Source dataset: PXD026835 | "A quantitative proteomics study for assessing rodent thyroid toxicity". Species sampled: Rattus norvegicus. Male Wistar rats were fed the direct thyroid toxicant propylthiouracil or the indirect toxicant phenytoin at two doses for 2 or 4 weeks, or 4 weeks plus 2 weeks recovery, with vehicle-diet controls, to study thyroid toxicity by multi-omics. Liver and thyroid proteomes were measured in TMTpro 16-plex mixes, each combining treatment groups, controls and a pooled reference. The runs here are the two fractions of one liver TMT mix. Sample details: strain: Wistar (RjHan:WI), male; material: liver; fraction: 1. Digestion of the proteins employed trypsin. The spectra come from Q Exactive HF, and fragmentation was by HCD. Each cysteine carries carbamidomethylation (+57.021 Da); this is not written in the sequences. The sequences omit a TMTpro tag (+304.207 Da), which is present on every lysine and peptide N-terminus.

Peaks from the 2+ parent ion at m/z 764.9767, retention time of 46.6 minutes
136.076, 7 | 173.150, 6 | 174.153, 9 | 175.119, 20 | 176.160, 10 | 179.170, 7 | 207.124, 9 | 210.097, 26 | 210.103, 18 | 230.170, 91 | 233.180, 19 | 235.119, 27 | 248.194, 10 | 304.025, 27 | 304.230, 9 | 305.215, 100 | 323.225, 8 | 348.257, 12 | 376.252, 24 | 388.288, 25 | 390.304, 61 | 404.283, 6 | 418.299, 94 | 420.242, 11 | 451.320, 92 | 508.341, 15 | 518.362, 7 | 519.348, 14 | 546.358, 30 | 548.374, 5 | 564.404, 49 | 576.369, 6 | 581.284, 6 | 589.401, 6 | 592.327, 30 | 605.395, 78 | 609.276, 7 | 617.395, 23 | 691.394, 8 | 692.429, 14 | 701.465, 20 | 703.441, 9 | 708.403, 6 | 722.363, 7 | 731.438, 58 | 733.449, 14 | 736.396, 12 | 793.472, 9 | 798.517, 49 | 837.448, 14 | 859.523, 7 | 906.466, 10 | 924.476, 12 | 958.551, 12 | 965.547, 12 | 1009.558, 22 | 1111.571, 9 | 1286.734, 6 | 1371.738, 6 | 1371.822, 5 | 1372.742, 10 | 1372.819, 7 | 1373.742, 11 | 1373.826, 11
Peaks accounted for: y1 451.320; y2 564.404; y3 701.465; y4 798.517; b1 418.299; b2 546.358; b3 617.395; b4 731.438; b6 965.547; a1 390.304; a2 518.362; a3 589.401; a4 703.441; tag ion 305.215
ID: LQANPHLK
Confidence: 99%
Bonds covered: 7 of 7
Observed mass: 1527.939 Da
Stretches of unproven order: none
Probable second peptide in the scan: ITGCTSPGK (2+, m/z 764.94): y2 508.341; b2 519.348; b3 576.369; y3 605.395; y4 692.429; b4 736.396; y5 793.472; b5 837.448; b6 924.476; y8 1111.571